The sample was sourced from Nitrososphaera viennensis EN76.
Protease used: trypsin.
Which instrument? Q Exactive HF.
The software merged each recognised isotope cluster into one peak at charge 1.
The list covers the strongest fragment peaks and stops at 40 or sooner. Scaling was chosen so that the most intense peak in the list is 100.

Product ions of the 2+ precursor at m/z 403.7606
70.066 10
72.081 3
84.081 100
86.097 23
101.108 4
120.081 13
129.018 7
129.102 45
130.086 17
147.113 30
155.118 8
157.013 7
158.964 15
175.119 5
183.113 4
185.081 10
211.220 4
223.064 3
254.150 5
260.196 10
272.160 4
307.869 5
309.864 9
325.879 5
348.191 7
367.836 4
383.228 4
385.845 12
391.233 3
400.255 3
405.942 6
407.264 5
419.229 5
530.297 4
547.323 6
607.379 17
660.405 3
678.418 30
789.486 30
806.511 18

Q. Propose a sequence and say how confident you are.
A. KASLFLK
Confidence: 0.99

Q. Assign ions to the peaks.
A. {"y1+ +K": 147.113, "y2+ +L": 260.196, "y3+ +F": 407.264, "y5+ +SL": 607.379, "y6+ +A": 678.418, "b4+": 400.255, "b5+ +F": 547.323, "b6+ +L": 660.405, "y1-H2O+": 129.102, "y1-NH3+": 130.086, "b2-NH3+": 183.113, "b4-NH3+": 383.228, "b5-NH3+": 530.297, "a1+": 101.108, "precursor+": 806.511, "int. ASL-H2O": 254.150, "int. ASL": 272.160, "int. SLF": 348.191, "int. ASLF": 419.229, "imm K-NH3": 84.081, "imm L/I": 86.097, "imm F": 120.081}

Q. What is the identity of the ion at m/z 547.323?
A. m/z 547.323 represents b5+, namely the first 5 residues (KASLF), charge 1+.

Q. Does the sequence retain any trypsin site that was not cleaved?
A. 1 missed, following K1.